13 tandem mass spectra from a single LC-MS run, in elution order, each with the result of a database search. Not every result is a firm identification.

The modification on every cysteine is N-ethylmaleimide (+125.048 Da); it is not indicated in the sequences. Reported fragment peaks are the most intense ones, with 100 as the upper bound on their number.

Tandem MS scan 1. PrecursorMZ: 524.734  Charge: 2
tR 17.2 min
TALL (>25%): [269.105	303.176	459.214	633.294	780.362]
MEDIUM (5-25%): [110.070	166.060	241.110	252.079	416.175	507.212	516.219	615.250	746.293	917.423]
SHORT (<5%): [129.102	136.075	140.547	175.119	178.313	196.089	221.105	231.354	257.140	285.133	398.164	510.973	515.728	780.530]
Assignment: MHFSQDQR
Estimated confidence: 0.99
Calculated mass: 1047.4556 Da
Bonds covered: 5 of 7
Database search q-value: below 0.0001
Specificity: one end was not made by the enzyme
Explained peaks: [(175.119, "y1+"), (303.176, "y2+"), (633.294, "y5+"), (780.362, "y6+"), (917.423, "y7+"), (459.214, "y7++"), (269.105, "b2+"), (416.175, "b3+"), (746.293, "b6+"), (398.164, "b3-H2O+"), (241.110, "a2+"), (515.728, "parent-H2O++"), (516.219, "parent-NH3++"), (257.140, "int HF-CO"), (285.133, "int HF"), (110.070, "imm(H)")]

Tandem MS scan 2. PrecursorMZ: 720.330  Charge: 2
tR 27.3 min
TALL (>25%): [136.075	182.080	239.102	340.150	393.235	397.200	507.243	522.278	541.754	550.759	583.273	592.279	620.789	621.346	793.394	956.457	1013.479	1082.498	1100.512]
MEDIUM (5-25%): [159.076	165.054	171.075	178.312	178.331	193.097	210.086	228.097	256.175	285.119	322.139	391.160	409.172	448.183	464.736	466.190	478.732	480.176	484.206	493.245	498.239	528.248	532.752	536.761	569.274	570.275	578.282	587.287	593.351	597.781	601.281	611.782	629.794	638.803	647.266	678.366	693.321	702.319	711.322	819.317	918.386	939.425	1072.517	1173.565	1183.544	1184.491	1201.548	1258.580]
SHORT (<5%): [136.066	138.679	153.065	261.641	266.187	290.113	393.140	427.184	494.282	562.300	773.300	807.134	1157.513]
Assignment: RVHEVGDYGSTGY
Estimated confidence: 0.99
Calculated mass: 1438.6477 Da
Bonds covered: 11 of 12
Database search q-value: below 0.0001
Specificity: one end was not made by the enzyme
Explained peaks: [(182.080, "y1+"), (239.102, "y2+"), (340.150, "y3+"), (427.184, "y4+"), (484.206, "y5+"), (647.266, "y6+"), (819.317, "y8+"), (918.386, "y9+"), (1184.491, "y11+"), (256.175, "b2+"), (393.235, "b3+"), (522.278, "b4+"), (621.346, "b5+"), (678.366, "b6+"), (793.394, "b7+"), (397.200, "b7++"), (956.457, "b8+"), (478.732, "b8++"), (1013.479, "b9+"), (507.243, "b9++"), (1100.512, "b10+"), (550.759, "b10++"), (1201.548, "b11+"), (601.281, "b11++"), (1258.580, "b12+"), (629.794, "b12++"), (322.139, "y3-H2O+"), (409.172, "y4-H2O+"), (466.190, "y5-H2O+"), (939.425, "b8-NH3+"), (498.239, "b9-H2O++"), (1082.498, "b10-H2O+"), (541.754, "b10-H2O++"), (1183.544, "b11-H2O+"), (592.279, "b11-H2O++"), (620.789, "b12-H2O++"), (494.282, "a4+"), (593.351, "a5+"), (1072.517, "a10+"), (1173.565, "a11+"), (711.322, "parent-H2O++"), (159.076, "int TG"), (393.140, "int GDYG"), (136.075, "imm(Y)")]

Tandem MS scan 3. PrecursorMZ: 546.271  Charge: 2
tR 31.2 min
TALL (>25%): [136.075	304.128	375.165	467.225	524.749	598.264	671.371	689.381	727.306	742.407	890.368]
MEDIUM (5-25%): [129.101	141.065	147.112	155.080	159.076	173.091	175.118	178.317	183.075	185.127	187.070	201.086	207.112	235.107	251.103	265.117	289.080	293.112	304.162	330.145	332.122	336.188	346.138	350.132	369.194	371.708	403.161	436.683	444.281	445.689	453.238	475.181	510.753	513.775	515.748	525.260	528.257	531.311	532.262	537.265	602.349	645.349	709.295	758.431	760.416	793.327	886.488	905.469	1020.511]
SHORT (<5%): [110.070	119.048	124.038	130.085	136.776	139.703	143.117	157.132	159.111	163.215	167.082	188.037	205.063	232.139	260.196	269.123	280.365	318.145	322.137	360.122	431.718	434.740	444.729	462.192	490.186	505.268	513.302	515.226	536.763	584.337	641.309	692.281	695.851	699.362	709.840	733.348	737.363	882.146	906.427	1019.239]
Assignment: ADYAS(-h2o)ASPSLK
Estimated confidence: 0.40
Explained peaks: [(147.112, "y1+"), (260.196, "y2+"), (444.281, "y4+"), (531.311, "y5+"), (602.349, "y6+"), (671.371, "y7+"), (336.188, "y7++"), (742.407, "y8+"), (371.708, "y8++"), (905.469, "y9+"), (453.238, "y9++"), (510.753, "y10++"), (187.070, "b2+"), (350.132, "b3+"), (490.186, "b5+"), (129.101, "y1-H2O+"), (130.085, "y1-NH3+"), (513.302, "y5-H2O+"), (584.337, "y6-H2O+"), (444.729, "y9-NH3++"), (332.122, "b3-H2O+"), (403.161, "b4-H2O+"), (727.306, "b8-H2O+"), (159.076, "a2+"), (322.137, "a3+"), (537.265, "parent-H2O++"), (304.128, "int YAS(-h2o)"), (375.165, "int YAS(-h2o)A"), (136.075, "imm(Y)")]

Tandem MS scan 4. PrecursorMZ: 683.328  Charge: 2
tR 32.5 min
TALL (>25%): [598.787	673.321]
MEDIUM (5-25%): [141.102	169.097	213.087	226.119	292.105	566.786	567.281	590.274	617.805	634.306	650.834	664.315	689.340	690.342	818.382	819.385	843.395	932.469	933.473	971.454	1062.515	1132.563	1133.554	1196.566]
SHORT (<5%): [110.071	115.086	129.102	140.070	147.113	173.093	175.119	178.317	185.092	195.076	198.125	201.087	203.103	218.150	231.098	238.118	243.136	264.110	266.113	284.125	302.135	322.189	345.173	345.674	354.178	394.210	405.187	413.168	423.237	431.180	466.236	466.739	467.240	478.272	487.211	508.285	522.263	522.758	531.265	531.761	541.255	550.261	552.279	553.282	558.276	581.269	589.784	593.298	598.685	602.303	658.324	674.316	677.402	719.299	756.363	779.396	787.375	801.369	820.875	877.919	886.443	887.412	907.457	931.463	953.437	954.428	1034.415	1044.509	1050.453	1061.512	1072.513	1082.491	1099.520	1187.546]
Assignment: PAPQQSYDM(ox)LAK isolated at M+1
Estimated confidence: 0.99
Calculated mass: 1363.6442 Da
Bonds covered: 10 of 11
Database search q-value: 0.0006
Explained peaks: [(147.113, "y1+"), (218.150, "y2+"), (478.272, "y4+"), (593.298, "y5+"), (756.363, "y6+"), (843.395, "y7+"), (971.454, "y8+"), (1099.520, "y9+"), (550.261, "y9++"), (1196.566, "y10+"), (598.787, "y10++"), (634.306, "y11++"), (169.097, "b2+"), (394.210, "b4+"), (522.263, "b5+"), (129.102, "y1-H2O+"), (779.396, "y7-CH4SO+"), (907.457, "y8-CH4SO+"), (953.437, "y8-H2O+"), (954.428, "y8-NH3+"), (1082.491, "y9-NH3+"), (541.255, "y9-H2O++"), (1132.563, "y10-CH4SO+"), (566.786, "y10-CH4SO++"), (589.784, "y10-H2O++"), (590.274, "y10-NH3++"), (602.303, "y11-CH4SO++"), (141.102, "a2+"), (650.834, "parent-CH4SO++"), (674.316, "parent-NH3++"), (354.178, "int PQQ"), (719.299, "int PQQSYD")]

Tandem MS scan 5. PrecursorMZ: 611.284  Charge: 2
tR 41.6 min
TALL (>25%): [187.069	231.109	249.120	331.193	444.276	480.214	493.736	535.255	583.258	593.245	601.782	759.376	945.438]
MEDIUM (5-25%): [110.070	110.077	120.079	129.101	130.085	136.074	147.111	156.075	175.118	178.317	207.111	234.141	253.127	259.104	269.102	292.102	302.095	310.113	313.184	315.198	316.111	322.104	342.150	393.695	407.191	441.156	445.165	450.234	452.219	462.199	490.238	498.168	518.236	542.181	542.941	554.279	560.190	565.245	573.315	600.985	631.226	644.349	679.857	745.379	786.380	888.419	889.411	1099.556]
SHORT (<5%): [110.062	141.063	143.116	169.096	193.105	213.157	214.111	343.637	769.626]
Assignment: EFGEDAELPSK
Estimated confidence: 0.99
Calculated mass: 1220.5561 Da
Bonds covered: 9 of 10
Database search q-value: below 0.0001
Explained peaks: [(147.111, "y1+"), (234.141, "y2+"), (331.193, "y3+"), (444.276, "y4+"), (573.315, "y5+"), (644.349, "y6+"), (759.376, "y7+"), (888.419, "y8+"), (945.438, "y9+"), (129.101, "y1-H2O+"), (130.085, "y1-NH3+"), (313.184, "y3-H2O+"), (259.104, "b2-H2O+"), (445.165, "b4-H2O+"), (560.190, "b5-H2O+"), (631.226, "b6-H2O+"), (249.120, "a2+"), (302.095, "int GED"), (316.111, "int EDA"), (120.079, "imm(F)")]

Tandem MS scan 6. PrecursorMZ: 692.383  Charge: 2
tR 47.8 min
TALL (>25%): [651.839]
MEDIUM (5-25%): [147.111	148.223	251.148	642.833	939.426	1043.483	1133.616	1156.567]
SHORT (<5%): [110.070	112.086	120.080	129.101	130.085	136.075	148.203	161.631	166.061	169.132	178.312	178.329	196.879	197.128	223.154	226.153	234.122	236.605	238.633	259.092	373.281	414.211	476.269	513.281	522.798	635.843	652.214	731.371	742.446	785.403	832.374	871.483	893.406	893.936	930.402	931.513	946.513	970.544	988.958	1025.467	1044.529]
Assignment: IHYVEPVSLAAGK
Estimated confidence: 0.99
Calculated mass: 1382.7558 Da
Bonds covered: 6 of 12
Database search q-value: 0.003
Specificity: one end was not made by the enzyme
Explained peaks: [(147.111, "y1+"), (742.446, "y8+"), (871.483, "y9+"), (970.544, "y10+"), (1133.616, "y11+"), (635.843, "y12++"), (251.148, "b2+"), (414.211, "b3+"), (513.281, "b4+"), (129.101, "y1-H2O+"), (130.085, "y1-NH3+"), (223.154, "a2+"), (110.070, "imm(H)"), (136.075, "imm(Y)")]

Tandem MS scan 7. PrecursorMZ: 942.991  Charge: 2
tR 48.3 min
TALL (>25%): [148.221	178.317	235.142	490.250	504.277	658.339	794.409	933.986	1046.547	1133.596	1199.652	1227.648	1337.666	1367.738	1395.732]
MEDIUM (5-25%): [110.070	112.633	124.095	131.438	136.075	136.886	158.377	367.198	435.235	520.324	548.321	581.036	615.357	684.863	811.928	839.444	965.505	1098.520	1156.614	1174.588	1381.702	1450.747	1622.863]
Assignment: TPVHLYQGSN(deam)VALGTAAGK
Estimated confidence: 0.85
Calculated mass: 1883.9741 Da
Bonds covered: 6 of 18
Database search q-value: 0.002
Explained peaks: [(504.277, "y6+"), (1046.547, "y12+"), (1337.666, "y14+"), (1450.747, "y15+"), (794.409, "y16++"), (435.235, "b4+"), (548.321, "b5+"), (839.444, "b7+"), (1098.520, "b10+"), (1381.702, "b13+"), (520.324, "a5+"), (933.986, "parent-H2O++"), (110.070, "imm(H)"), (136.075, "imm(Y)")]

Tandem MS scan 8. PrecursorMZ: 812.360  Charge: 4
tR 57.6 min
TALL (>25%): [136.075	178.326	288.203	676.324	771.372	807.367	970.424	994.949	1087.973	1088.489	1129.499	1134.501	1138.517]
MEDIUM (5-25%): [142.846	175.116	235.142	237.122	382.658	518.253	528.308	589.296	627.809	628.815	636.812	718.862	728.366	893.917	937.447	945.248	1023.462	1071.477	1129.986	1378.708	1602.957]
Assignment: VYANAHAYHINSISMNSDGETYMSADDLR isolated at M+1
Estimated confidence: 0.99
Calculated mass: 3244.4190 Da
Bonds covered: 14 of 28
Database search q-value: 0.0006
Explained peaks: [(175.116, "y1+"), (288.203, "y2+"), (518.253, "y4+"), (589.296, "y5+"), (676.324, "y6+"), (807.367, "y7+"), (970.424, "y8+"), (1071.477, "y9+"), (627.809, "b11++"), (771.372, "b14++"), (893.917, "b16++"), (937.447, "b17++"), (994.949, "b18++"), (1023.462, "b19++"), (1087.973, "b20++"), (1138.517, "b21++"), (718.862, "b13-H2O++"), (1129.499, "b21-H2O++"), (1129.986, "b21-NH3++"), (235.142, "a2+"), (136.075, "imm(Y)")]

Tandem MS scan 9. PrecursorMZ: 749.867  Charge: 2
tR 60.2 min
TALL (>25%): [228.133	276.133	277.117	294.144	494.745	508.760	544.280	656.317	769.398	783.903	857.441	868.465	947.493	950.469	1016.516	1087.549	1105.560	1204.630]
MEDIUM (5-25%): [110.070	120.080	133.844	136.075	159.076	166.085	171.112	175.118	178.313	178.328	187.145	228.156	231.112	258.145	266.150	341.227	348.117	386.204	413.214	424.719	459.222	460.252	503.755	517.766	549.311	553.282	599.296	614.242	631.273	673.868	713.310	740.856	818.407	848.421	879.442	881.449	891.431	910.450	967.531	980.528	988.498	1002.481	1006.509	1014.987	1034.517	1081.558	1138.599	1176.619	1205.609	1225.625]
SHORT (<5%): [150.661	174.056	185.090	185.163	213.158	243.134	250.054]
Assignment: GDTSGNVVLGWHEK
Estimated confidence: 0.99
Calculated mass: 1497.7212 Da
Bonds covered: 9 of 13
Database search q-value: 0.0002
Specificity: one end was not made by the enzyme
Explained peaks: [(413.214, "y3+"), (599.296, "y4+"), (656.317, "y5+"), (769.398, "y6+"), (868.465, "y7+"), (967.531, "y8+"), (1081.558, "y9+"), (1138.599, "y10+"), (1225.625, "y11+"), (631.273, "b7+"), (258.145, "y2-H2O+"), (614.242, "b7-NH3+"), (713.310, "b8-NH3+"), (740.856, "parent-H2O++"), (110.070, "imm(H)")]

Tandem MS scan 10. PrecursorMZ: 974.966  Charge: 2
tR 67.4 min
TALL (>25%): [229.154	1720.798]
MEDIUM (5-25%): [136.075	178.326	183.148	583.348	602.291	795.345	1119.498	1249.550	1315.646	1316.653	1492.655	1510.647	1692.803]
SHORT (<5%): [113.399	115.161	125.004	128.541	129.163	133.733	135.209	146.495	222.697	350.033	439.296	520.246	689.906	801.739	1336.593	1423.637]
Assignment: YTSHLPNGTYDSSSPIPL
Estimated confidence: 0.90
Calculated mass: 1947.9214 Da
Bonds covered: 6 of 17
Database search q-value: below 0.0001
Specificity: one end was not made by the enzyme
Explained peaks: [(229.154, "y2+"), (439.296, "y4+"), (602.291, "b5+"), (1249.550, "b11+"), (1336.593, "b12+"), (1423.637, "b13+"), (1510.647, "b14+"), (1720.798, "b16+"), (1492.655, "b14-H2O+"), (795.345, "b15-H2O++"), (1692.803, "a16+"), (136.075, "imm(Y)")]

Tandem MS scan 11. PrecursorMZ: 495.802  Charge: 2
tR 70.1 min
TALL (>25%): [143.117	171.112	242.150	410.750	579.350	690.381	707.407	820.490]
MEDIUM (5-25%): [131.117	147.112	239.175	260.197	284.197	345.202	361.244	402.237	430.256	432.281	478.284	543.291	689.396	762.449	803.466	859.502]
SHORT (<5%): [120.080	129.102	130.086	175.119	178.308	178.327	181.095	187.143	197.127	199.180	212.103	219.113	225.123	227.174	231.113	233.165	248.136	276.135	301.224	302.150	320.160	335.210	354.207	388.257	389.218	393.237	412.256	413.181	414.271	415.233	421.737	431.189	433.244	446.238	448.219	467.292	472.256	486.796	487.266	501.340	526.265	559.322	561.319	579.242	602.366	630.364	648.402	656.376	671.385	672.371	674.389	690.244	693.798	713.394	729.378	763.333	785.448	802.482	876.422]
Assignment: GLLQFATIK
Estimated confidence: 0.99
Calculated mass: 989.5910 Da
Bonds covered: 8 of 8
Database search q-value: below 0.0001
Specificity: one end was not made by the enzyme
Explained peaks: [(147.112, "y1+"), (260.197, "y2+"), (361.244, "y3+"), (432.281, "y4+"), (579.350, "y5+"), (707.407, "y6+"), (354.207, "y6++"), (820.490, "y7+"), (410.750, "y7++"), (467.292, "y8++"), (171.112, "b2+"), (284.197, "b3+"), (412.256, "b4+"), (559.322, "b5+"), (630.364, "b6+"), (129.102, "y1-H2O+"), (130.086, "y1-NH3+"), (414.271, "y4-H2O+"), (689.396, "y6-H2O+"), (690.381, "y6-NH3+"), (345.202, "y6-H2O++"), (802.482, "y7-H2O+"), (803.466, "y7-NH3+"), (402.237, "y7-NH3++"), (713.394, "b7-H2O+"), (143.117, "a2+"), (602.366, "a6+"), (486.796, "parent-H2O++"), (199.180, "int LL-CO"), (219.113, "int FA"), (227.174, "int LL"), (242.150, "int LQ"), (276.135, "int QF"), (302.150, "int FAT-H2O"), (320.160, "int FAT"), (389.218, "int LQF"), (433.244, "int FATI"), (448.219, "int QFAT"), (120.080, "imm(F)")]

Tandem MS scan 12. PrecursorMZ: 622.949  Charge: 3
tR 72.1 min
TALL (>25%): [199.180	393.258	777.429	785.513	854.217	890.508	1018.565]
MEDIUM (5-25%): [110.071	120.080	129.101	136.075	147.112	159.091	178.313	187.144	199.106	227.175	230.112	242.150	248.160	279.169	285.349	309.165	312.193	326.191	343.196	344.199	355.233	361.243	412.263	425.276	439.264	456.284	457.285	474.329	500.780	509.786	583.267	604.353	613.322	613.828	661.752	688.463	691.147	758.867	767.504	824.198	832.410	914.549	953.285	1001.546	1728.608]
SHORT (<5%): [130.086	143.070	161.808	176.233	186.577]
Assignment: GDASSGYYVEPTIILTK and an iron(III) ion in place of three protons (+52.911 Da), position not fixed by the fragments
Estimated confidence: 0.90
Explained peaks: [(147.112, "y1+"), (248.160, "y2+"), (361.243, "y3+"), (474.329, "y4+"), (688.463, "y6+"), (785.513, "y7+"), (393.258, "y7++"), (914.549, "y8+"), (691.147, "b7+"), (854.217, "b8+"), (953.285, "b9+"), (129.101, "y1-H2O+"), (130.086, "y1-NH3+"), (767.504, "y7-H2O+"), (312.193, "int PTI"), (425.276, "int PTII"), (136.075, "imm(Y)")]

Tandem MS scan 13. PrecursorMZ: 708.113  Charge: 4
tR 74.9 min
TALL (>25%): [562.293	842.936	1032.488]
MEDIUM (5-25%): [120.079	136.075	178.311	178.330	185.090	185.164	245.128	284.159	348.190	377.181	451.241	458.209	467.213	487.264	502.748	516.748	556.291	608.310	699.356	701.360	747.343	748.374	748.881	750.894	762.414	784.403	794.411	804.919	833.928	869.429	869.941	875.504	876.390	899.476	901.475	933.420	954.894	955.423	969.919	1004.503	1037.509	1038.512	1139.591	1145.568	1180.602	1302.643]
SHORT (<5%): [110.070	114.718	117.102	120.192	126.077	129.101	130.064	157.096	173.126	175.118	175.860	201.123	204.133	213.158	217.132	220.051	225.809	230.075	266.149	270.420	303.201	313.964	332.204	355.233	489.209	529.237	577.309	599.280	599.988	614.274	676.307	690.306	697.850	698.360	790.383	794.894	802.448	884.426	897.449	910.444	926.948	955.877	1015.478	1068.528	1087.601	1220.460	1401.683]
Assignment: TGFGHVNYGVIPSVVYTHPEVAW(ox)VGK
Estimated confidence: 0.35
Explained peaks: [(204.133, "y2+"), (303.201, "y3+"), (901.475, "y8+"), (451.241, "y8++"), (1139.591, "y10+"), (1302.643, "y11+"), (701.360, "y12++"), (750.894, "y13++"), (794.411, "y14++"), (842.936, "y15++"), (562.293, "y15+++"), (899.476, "y16++"), (599.988, "y16+++"), (876.390, "b8+"), (933.420, "b9+"), (467.213, "b9++"), (1032.488, "b10+"), (516.748, "b10++"), (1145.568, "b11+"), (129.101, "y1-H2O+"), (487.264, "y4-H2O+"), (833.928, "y15-H2O++"), (458.209, "b9-H2O++"), (1004.503, "b19-H2O++"), (157.096, "int GV"), (185.090, "int PS"), (185.164, "int VI-CO"), (213.158, "int VI"), (266.149, "int PSV-H2O"), (284.159, "int PSV"), (377.181, "int VNY"), (599.280, "int PEVAW(ox)"), (110.070, "imm(H)"), (120.079, "imm(F)"), (136.075, "imm(Y)")]

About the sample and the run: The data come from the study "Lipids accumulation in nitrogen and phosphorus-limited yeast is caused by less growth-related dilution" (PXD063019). The study covers Yarrowia lipolytica and Rhodotorula toruloides. Conditions of this sample: strain: IFO0880; material: cells; method: label-free data-dependent acquisition, Orbitrap Fusion Lumos. Digestion: trypsin. The spectra were recorded with HCD fragmentation.